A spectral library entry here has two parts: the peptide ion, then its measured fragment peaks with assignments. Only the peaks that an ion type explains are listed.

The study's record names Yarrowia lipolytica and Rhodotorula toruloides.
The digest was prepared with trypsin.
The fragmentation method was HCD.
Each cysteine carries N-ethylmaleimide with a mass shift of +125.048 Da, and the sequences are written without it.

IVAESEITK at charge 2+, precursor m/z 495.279
129.102(1) y(1)-H2O
143.118(1) VA-CO internal
147.113(2) y(1)
171.113(1) VA internal
185.165(58) a(2)
201.087(2) AE internal
213.160(21) b(2)
217.082(1) ES internal
248.161(6) y(2)
284.197(1) b(3)
288.121(1) AES internal
330.166(2) SEI internal
361.245(4) y(3)
417.162(7) AESE internal
490.290(1) y(4)
577.320(10) y(5)
688.354(1) y(6)-H2O
706.362(10) y(6)
742.405(2) b(7)
759.388(2) y(7)-H2O
777.400(100) y(7)
876.467(21) y(8)
Match confidence: 0.99

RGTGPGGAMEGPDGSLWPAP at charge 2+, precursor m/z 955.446
116.070(17) y(1)
159.091(25) immonium W
169.096(42) y(2)-H2O
187.107(7) y(2)
270.107(7) GPD internal
284.160(60) y(3)
355.176(14) b(4)-NH3
470.239(17) y(4)
620.769(6) b(14)(2+)
654.329(5) b(8)
655.285(18) b(15)-H2O(2+)
664.289(11) b(15)(2+)
711.825(12) b(16)-H2O(2+)
720.833(8) b(16)(2+)
785.373(6) b(9)
804.868(11) b(17)-H2O(2+)
813.870(25) b(17)(2+)
862.397(20) b(18)(2+)
914.416(20) b(10)
971.442(6) b(11)
1183.514(14) b(13)
1309.566(7) b(15)-H2O
1327.575(9) b(15)
1412.662(15) a(16)
1422.642(4) b(16)-H2O
1440.658(61) b(16)
1598.745(22) a(17)
1626.735(100) b(17)
Match confidence: 0.99

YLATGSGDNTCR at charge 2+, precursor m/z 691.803
136.075(39) immonium Y
175.119(6) y(1)
249.160(68) a(2)
277.155(44) b(2)
348.195(12) b(3)
544.726(9) y(10)-H2O(2+)
601.262(5) y(11)-H2O(2+)
618.267(12) y(4)
733.296(5) y(5)
790.314(15) y(6)
877.346(17) y(7)
934.368(55) y(8)
1035.415(58) y(9)
1088.438(11) y(10)-H2O
1106.452(100) y(10)
1219.539(7) y(11)
Match confidence: 0.99

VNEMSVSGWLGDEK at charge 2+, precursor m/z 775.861
129.101(16) y(1)-H2O
147.111(19) y(1)
159.090(17) immonium W
197.090(14) b(2)-NH3
214.116(44) b(2)
244.090(24) NE internal
276.153(15) y(2)
343.158(53) b(3)
430.186(15) y(4)-H2O
448.199(37) y(4)
561.281(31) y(5)
804.373(49) y(7)
891.408(92) y(8)
990.472(40) y(9)
1077.503(100) y(10)
1208.542(58) y(11)
1337.580(36) y(12)
Match confidence: 0.99

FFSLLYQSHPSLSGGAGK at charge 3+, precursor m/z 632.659
120.080(53) immonium F
136.075(4) immonium Y
173.128(4) SL-CO internal
201.123(7) SL internal
204.133(4) y(2)
267.149(50) a(2)
295.144(17) b(2)
314.207(7) SLL internal
364.164(8) b(3)-H2O
382.176(9) b(3)
476.245(3) y(6)
477.252(5) b(4)-H2O
554.775(4) y(12)-NH3(2+)
563.285(7) y(12)(2+)
626.658(3) p-H2O(3+)
644.817(38) y(13)(2+)
701.358(38) y(14)(2+)
757.901(18) y(15)(2+)
773.413(35) y(9)
792.409(4) y(16)-H2O(2+)
801.416(100) y(16)(2+)
874.949(15) y(17)(2+)
910.468(7) y(10)
997.502(12) y(11)
1125.563(6) y(12)
1288.626(6) y(13)
Match confidence: 0.99